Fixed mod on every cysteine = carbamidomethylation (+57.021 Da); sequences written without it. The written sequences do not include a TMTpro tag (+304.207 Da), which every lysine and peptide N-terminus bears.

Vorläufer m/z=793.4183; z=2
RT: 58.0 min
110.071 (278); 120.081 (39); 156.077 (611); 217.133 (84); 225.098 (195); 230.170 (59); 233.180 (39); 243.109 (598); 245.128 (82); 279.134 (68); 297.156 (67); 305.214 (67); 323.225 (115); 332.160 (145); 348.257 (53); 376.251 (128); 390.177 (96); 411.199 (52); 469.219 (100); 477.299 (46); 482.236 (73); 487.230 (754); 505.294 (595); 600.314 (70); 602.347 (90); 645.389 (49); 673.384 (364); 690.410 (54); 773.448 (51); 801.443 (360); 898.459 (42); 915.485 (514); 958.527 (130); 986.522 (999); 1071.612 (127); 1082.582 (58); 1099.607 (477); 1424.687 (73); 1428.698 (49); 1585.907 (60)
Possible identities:
  AEPAQNALPFSH	0.99
Molecular formula: C65[13C]7H109N17[15N]2O21
Intensity explained: 93%
Protein match: Homer protein homolog 1 (Homer1, Q9Z214)
Organism: Rattus norvegicus
Measured neutral mass: 1584.822 Da
Specificity: one end was not made by the enzyme
Residues the ladder does not order: none
Identified fragments: b7 at 986.522; y4 at 487.230; y1 at 156.077; y2 at 243.109; b2 at 505.294; b6 at 915.485; b8 at 1099.607; b4 at 673.384; b5 at 801.443; imm(H) at 110.071; y2-H2O at 225.098; int(PFS) at 332.160; a7 at 958.527; b1 at 376.251; a8 at 1071.612; y4-H2O at 469.219; y3 at 390.177; b3 at 602.347; int(PF-CO) at 217.133; int(PF) at 245.128; int(PAQNA) at 482.236; y5 at 600.314; whole tag at 305.214; int(PAQ) at 297.156; b8-NH3 at 1082.582; a1 at 348.257; int(PAQN) at 411.199; a5 at 773.448; a4 at 645.389; a2 at 477.299; b6-NH3 at 898.459; imm(F) at 120.081

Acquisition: The analysed material came from Rattus norvegicus. Proteins were digested with trypsin. Data were collected on Q Exactive HF.